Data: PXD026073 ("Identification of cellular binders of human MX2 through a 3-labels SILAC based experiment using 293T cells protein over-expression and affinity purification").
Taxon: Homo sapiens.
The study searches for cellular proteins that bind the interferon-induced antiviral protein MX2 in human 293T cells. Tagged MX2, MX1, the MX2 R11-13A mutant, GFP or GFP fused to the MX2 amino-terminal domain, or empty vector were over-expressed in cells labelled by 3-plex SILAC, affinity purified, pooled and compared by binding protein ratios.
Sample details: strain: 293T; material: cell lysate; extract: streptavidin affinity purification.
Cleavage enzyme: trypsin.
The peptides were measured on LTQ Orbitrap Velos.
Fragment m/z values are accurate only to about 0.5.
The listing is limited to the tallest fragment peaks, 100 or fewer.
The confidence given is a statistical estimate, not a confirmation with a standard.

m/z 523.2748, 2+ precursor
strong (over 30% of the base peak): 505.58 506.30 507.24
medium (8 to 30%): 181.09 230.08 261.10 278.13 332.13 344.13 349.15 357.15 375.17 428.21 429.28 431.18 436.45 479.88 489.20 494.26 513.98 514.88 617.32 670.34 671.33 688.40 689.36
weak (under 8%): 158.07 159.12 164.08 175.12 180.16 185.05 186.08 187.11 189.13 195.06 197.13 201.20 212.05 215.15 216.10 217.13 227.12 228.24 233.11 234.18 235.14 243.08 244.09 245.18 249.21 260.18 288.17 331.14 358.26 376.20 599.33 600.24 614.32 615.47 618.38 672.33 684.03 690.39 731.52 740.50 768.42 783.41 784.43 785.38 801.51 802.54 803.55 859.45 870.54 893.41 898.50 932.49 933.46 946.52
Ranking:
1. LFDASHSLR (confidence 99%)
PTMs: none
Calculated monoisotopic mass: 1044.5352 Da
Error: -0.2 ppm
Matched intensity: 22%
Assigned peaks: 288.17 = y2, 375.17 = y3, 599.33 = y5, 670.34 = y6, 261.10 = b2, 436.45 = b8 2+, 158.07 = y1-NH3, 357.15 = y3-H2O, 494.26 = y4-H2O, 768.42 = y7-NH3, 506.30 = a5, 600.24 = y5 iso1